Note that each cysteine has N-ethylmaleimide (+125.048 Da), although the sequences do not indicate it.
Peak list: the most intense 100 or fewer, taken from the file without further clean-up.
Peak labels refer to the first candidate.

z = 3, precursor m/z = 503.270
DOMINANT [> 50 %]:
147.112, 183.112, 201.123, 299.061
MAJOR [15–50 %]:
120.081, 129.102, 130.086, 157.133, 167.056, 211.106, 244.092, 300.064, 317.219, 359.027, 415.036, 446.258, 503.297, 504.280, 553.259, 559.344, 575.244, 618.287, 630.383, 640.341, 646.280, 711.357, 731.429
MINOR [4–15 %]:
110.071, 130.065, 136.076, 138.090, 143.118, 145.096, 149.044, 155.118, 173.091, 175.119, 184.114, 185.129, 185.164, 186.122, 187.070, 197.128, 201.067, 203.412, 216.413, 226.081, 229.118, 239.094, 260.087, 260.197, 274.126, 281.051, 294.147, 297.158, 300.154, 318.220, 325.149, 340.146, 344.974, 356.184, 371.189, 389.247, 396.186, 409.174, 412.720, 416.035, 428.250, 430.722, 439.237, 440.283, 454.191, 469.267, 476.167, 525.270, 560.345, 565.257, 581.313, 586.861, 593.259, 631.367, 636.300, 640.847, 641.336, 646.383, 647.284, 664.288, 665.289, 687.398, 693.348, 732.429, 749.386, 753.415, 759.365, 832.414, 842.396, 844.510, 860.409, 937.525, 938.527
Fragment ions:
201.123  a2
147.112  y1
129.102  y1-H2O
317.219  y3
731.429  y7
646.280  b6-H2O
559.344  y5
630.383  y6
130.086  y1-NH3
446.258  y4
211.106  b2-H2O
575.244  b5-H2O
640.341  y12^2
759.365  b7-H2O
664.288  b6
647.284  b6-H2O M+1
428.250  y4-H2O
640.847  y12^2 M+1
300.154  LEG internal
565.257  a5
229.118  b2
732.429  y7 M+1
260.197  y2
560.345  y5 M+1
593.259  b5
860.409  b8-H2O
844.510  y8
636.300  a6
476.167  b4-H2O
318.220  y3 M+1
371.189  ALEG internal
665.289  b6 M+1
Candidate peptides: {"EVENVAITALEGLK + a sodium ion in place of a proton (+21.982 Da) (site open)": 0.90}
Measured neutral mass: 1506.788 Da

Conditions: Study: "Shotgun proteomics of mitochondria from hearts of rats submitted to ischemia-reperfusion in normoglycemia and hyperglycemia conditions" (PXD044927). The biological material was derived from Rattus norvegicus. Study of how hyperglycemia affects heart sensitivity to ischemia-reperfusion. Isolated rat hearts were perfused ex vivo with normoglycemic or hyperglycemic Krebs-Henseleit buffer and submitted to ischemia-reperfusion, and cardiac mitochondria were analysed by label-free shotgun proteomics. Sample conditions: material: cardiac mitochondria; treatment: ex vivo ischemia-reperfusion; medium: hyperglycemic Krebs-Henseleit buffer. The proteins underwent trypsin digestion. The peptides were measured on Q Exactive HF.